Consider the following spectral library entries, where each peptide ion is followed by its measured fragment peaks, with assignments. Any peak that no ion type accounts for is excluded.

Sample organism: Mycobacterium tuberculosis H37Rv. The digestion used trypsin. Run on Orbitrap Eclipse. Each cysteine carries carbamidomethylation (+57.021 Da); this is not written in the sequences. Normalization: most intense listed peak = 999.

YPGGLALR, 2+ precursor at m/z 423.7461
[136.076, 310][imm Y]  [155.081, 66][internal PG]  [175.119, 224][y1]  [233.129, 74][a2]  [271.178, 58][y2-NH3]  [342.214, 576][y7++]  [359.241, 97][y3]  [529.347, 177][y5]
[586.368, 999][y6]  [683.420, 287][y7]
Probability: 0.99

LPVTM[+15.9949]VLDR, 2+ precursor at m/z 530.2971
[175.119, 637][y1]  [473.756, 999][y8++]  [686.380, 377][y6-CH4SO]  [733.353, 330][y6-NH3]  [750.382, 599][y6]  [785.450, 292][y7-CH4SO]  [849.455, 413][y7]  [946.502, 295][y8]
Probability: 0.99